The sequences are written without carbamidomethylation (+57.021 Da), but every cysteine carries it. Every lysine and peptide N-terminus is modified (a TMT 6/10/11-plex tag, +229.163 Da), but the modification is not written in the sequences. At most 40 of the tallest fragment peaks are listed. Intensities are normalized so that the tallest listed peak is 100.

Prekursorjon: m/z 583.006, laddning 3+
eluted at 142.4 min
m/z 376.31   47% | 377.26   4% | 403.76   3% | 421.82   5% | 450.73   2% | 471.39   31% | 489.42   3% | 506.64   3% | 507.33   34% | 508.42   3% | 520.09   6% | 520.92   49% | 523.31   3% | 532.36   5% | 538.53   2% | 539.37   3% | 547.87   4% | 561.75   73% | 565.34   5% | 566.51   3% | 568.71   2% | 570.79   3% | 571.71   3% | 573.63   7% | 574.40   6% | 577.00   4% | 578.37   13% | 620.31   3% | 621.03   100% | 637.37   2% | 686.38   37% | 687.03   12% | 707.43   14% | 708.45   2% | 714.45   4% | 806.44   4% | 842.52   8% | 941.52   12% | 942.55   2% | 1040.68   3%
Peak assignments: 376.31 y1 +K, 507.33 y2 +M, 578.37 y3 +A, 707.43 y4 +E, 806.44 y5 +V, 403.76 y5 2+, 714.45 b4, 842.52 b5 +Q, 421.82 b5 2+, 941.52 b6 +V, 471.39 b6 2+, 1040.68 b7 +V, 520.92 b7 2+, 621.03 b9 2+ +EA, 686.38 b10 2+ +M, 489.42 y2-H2O, 377.26 y1 isotope, 508.42 y2 isotope, 708.45 y4 isotope, 942.55 b6 isotope
What it could be:
1) EELLQVVEAMK	99%
Modifications: only the fixed ones
Molecular formula: C72[13C]8H137N15[15N]2O23S
Calculated monoisotopic mass: 1746.0003 Da
Source protein: Kinesin-like protein KIF20A (KIF20A, O95235)
Position in protein: 561-571
Organism: Homo sapiens
Measured neutral mass: 1745.996 Da
Order not fixed by the main ion series: E1-L4

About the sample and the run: Sample source (organism): Homo sapiens. Digestion protease: trypsin. The peptide ions were fragmented by CID; the mass spectrometer was Orbitrap Fusion Lumos. The fragment scans are low resolution (about ±0.5 m/z).